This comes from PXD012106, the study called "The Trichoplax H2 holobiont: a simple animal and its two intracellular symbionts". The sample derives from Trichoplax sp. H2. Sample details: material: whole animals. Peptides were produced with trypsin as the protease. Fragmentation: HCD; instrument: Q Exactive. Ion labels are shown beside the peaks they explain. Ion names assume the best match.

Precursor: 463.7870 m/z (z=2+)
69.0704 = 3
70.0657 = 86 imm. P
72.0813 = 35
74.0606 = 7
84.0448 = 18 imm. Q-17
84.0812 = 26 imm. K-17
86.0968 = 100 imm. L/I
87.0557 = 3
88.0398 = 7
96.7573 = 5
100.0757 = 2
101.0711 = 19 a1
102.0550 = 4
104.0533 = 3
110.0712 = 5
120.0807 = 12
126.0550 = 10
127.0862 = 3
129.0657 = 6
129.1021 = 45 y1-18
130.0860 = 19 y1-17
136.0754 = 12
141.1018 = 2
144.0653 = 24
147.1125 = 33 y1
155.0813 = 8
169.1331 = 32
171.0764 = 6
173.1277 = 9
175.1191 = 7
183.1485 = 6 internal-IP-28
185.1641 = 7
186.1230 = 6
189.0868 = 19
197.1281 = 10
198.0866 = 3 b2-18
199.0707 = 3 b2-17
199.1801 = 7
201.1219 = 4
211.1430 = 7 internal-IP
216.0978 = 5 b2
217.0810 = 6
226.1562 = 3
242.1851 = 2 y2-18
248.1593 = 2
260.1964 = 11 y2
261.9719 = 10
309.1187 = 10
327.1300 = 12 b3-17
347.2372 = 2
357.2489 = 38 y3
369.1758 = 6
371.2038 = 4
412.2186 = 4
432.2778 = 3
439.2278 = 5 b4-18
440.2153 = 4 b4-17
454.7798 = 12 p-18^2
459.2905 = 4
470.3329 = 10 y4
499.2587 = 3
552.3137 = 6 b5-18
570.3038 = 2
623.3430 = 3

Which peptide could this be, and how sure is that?
QSQIIPLK - 0.99

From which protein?
Methyltransferase domain-containing protein (TRIADDRAFT_61335, B3SAP8, Trichoplax adhaerens), residues 118 to 125.